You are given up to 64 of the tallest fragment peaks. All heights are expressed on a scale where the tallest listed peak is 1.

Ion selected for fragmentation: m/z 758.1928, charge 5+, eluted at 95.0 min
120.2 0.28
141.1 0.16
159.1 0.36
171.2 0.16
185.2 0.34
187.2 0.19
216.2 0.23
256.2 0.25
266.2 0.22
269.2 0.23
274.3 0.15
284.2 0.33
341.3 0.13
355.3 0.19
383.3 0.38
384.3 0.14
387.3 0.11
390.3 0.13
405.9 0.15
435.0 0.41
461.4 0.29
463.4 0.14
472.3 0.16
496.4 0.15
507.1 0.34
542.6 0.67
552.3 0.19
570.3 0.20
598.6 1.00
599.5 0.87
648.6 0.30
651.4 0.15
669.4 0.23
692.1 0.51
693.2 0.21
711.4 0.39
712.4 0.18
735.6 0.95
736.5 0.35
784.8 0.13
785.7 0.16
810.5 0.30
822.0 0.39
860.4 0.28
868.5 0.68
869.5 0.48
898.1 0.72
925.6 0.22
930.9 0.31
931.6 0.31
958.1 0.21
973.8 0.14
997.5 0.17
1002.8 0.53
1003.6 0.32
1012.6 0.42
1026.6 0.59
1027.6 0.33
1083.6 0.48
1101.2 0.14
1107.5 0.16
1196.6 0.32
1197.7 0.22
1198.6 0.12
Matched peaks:
m/z 390.3: y3 +SRK
m/z 461.4: y4 +A
m/z 711.4: y6 +IH
m/z 810.5: y7 +V
m/z 405.9: y7^2
m/z 925.6: y8 +D
m/z 463.4: y8^2
m/z 1012.6: y9 +S
m/z 1083.6: y10 +A
m/z 542.6: y10^2
m/z 1196.6: y11 +L
m/z 648.6: y12^2 +V
m/z 692.1: y13^2 +S
m/z 735.6: y14^2 +S
m/z 822.0: y22^3
m/z 860.4: y23^3 +D
m/z 898.1: y24^3 +I
m/z 930.9: y25^3 +V
m/z 973.8: y26^3 +Q
m/z 1002.8: y27^3 +S
m/z 159.1: b2 +AS
m/z 570.3: b6
m/z 669.4: b7 +V
m/z 997.5: b10 +ISQ
m/z 141.1: b2-H2O
m/z 269.2: b3-H2O
m/z 552.3: b6-H2O
m/z 651.4: b7-H2O
m/z 1101.2: b20-H2O^2
m/z 120.2: immonium F
m/z 712.4: y6 iso1
m/z 1197.7: y11 iso1
Interpretation: ASQPSVVISQVIDMRDEEFSVSSVLASDVIHASRK, 0.99
Modifications: none; Formula: C162H268N46O56S; Theoretical neutral mass: 3785.9258 Da; Cleavages seen: 20 of 34; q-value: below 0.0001; Protein: Serine/threonine-protein kinase MRCK alpha (CDC42BPA, Q5VT25); Location: 1123-1157; Measured neutral mass: 3785.928 Da

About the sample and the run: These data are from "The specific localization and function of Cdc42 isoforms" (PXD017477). Sampled organism(s): Homo sapiens. GFP-Trap pull-down from transfected HEK cell lysates, on-bead trypsin/LysC digestion, C18 StageTip desalting; nanoLC C18 50 cm, 100 min gradient, Orbitrap Fusion with HCD and ion-trap MS/MS; Sequest HT/Proteome Discoverer search results (.msf). Protease for the digest: trypsin. Measured on Orbitrap Fusion (HCD). The fragment scans are low resolution (about ±0.5 m/z).